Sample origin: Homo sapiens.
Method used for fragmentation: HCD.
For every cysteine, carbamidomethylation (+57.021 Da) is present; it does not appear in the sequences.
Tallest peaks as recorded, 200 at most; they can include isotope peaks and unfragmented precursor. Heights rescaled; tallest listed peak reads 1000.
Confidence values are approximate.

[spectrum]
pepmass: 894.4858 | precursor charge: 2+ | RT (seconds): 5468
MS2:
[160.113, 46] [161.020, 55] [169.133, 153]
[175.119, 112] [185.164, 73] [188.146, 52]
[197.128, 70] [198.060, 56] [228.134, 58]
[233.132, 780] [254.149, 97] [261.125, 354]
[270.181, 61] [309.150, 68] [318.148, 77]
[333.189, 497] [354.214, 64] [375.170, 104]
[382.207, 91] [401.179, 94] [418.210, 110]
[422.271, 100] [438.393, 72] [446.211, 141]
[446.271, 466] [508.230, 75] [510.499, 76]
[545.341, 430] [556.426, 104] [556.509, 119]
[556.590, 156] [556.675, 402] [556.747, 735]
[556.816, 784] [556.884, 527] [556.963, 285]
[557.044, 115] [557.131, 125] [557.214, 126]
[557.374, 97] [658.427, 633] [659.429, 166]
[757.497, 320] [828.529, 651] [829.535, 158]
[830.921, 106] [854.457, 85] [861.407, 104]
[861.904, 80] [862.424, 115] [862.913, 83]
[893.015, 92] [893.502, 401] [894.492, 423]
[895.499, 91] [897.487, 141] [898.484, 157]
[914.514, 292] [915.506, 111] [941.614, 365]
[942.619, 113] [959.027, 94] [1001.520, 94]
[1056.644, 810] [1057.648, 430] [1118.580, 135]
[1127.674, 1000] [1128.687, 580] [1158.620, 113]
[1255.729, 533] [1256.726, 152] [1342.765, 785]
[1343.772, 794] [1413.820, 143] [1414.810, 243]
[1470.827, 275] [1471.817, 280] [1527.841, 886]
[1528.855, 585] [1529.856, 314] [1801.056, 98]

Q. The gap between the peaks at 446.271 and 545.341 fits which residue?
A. The separation is 99.070, consistent with valine (V) at residue mass 99.068.

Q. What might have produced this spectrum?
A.
1. M[Oxidation]IGGASQADLAVLVISAR (confident)

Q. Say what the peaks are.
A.
175.119 → y1
197.128 → b2-CH4SO
228.134 → int. IGG
233.132 → a2
254.149 → b3-CH4SO
261.125 → b2
318.148 → b3
333.189 → y3
375.170 → b4
382.207 → b5-CH4SO
418.210 → a5
446.211 → b5
446.271 → y4
545.341 → y5
658.427 → y6
659.429 → y6 M+1
757.497 → y7
828.529 → y8
829.535 → y8 M+1
894.492 → precursor^2+
941.614 → y9
942.619 → y9 M+1
1056.644 → y10
1057.648 → y10 M+1
1127.674 → y11
1128.687 → y11 M+1
1255.729 → y12
1256.726 → y12 M+1
1342.765 → y13
1343.772 → y13 M+1
1413.820 → y14
1470.827 → y15
1527.841 → y16
1528.855 → y16 M+1
1529.856 → y16 M+2